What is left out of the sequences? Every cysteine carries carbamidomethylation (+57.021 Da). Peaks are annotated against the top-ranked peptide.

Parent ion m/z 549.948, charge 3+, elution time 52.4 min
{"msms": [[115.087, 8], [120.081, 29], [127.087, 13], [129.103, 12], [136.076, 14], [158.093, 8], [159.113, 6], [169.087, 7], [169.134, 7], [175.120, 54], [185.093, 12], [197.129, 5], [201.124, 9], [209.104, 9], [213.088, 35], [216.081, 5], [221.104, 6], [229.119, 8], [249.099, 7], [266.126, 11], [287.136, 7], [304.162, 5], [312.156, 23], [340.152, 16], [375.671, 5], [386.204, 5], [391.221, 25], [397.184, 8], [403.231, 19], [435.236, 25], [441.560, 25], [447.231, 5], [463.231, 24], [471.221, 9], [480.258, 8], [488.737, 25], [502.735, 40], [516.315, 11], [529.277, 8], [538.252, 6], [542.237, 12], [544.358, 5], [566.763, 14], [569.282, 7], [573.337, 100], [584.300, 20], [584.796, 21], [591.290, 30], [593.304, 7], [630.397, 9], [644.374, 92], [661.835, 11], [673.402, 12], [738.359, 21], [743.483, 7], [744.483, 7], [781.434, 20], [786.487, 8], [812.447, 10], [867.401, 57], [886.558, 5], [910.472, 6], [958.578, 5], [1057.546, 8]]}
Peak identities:
- 120.081: F immonium
- 158.093: y1-NH3
- 175.120: y1
- 185.093: a2
- 201.124: internal VE-CO
- 209.104: internal HA
- 213.088: b2
- 229.119: internal VE
- 266.126: internal HQ
- 287.136: y2-NH3
- 304.162: y2
- 386.204: y3-NH3
- 391.221: y7(2+)
- 403.231: y3
- 435.236: a4
- 441.560: y11(3+)
- 447.231: y8-NH3(2+)
- 463.231: b4
- 480.258: internal TIHQ
- 502.735: b8(2+)
- 516.315: y4
- 529.277: y9(2+)
- 538.252: b9(2+)
- 542.237: internal HQFE
- 566.763: b10(2+)
- 573.337: y5
- 584.300: y10-H2O(2+)
- 584.796: y10-NH3(2+)
- 591.290: b5
- 593.304: y10(2+)
- 644.374: y6
- 661.835: y11(2+)
- 738.359: b6
- 781.434: y7
- 867.401: b7
- 910.472: y8
- 1057.546: y9
Possible identities:
  [Gln->pyro-Glu]-QTIHQFEHAGIVER 0.99
Calculated mass: 1646.8165 Da
Explained intensity: 76%
Backbone bonds with an ion: 12 of 13
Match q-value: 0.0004
Neutral mass: 1646.822 Da
Order taken from the database: Q1-T2

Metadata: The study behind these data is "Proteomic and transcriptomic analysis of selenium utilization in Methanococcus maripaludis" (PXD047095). The sample material stems from Methanococcus maripaludis. Recorded for this sample: strain: JJ (DSM 2067); genome: CP026606; material: cells; medium: McSe medium. Protease for the digest: trypsin. The measurements used Q Exactive as the mass spectrometer and HCD for fragmentation.